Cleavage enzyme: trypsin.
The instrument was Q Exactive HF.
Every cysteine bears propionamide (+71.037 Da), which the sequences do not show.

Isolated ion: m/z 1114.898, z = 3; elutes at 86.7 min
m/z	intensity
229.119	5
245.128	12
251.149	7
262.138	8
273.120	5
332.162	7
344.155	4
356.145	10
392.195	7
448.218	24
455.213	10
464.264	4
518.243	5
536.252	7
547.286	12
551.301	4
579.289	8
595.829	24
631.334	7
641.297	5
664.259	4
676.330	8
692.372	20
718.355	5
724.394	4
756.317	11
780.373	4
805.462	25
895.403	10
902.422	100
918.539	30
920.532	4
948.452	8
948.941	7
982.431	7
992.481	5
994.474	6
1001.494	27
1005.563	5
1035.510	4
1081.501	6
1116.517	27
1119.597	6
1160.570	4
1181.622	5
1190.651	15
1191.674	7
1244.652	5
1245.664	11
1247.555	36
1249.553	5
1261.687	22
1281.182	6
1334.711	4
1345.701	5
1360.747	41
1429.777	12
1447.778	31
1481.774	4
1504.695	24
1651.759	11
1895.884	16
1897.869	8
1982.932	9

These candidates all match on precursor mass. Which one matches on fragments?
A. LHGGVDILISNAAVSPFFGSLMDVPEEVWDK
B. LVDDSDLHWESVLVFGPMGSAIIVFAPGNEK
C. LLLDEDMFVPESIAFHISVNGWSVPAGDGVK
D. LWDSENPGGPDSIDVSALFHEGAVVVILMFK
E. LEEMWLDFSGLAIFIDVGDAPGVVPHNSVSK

A, that is, LHGGVDILISNAAVSPFFGSLMDVPEEVWDK.

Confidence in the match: near certain, 99%
Fragment ions:
* 902.42 = y7
* 1360.75 = b14
* 1247.56 = y10
* 1447.78 = b15
* 918.54 = b9
* 1116.52 = y9
* 1001.49 = y8
* 805.46 = b8
* 1504.70 = y13
* 448.22 = y3
* 595.83 = b12++
* 1261.69 = b13
* 692.37 = b7
* 1895.88 = y16
* 1190.65 = b12
* 245.13 = int. PF
* 1429.78 = b15-H2O
* 547.29 = y4
* 756.32 = int. PEEVWD
* 1651.76 = y14
* 356.15 = int. PEE
* 455.21 = int. VPEE
* 1982.93 = y17
* 676.33 = y5
* 948.45 = y16++
* 579.29 = b6
* 262.14 = y2
* 332.16 = int. SPF
* 536.25 = int. PFFGS
* 251.15 = b2
* 392.20 = int. PFF
* 1119.60 = b11
* 229.12 = int. DI
* 1244.65 = b13-NH3
* 1005.56 = b10
* 273.12 = int. SNA
* 724.39 = b15++
* 344.16 = int. SNAA
* 551.30 = b11-H2O++
* 464.26 = b5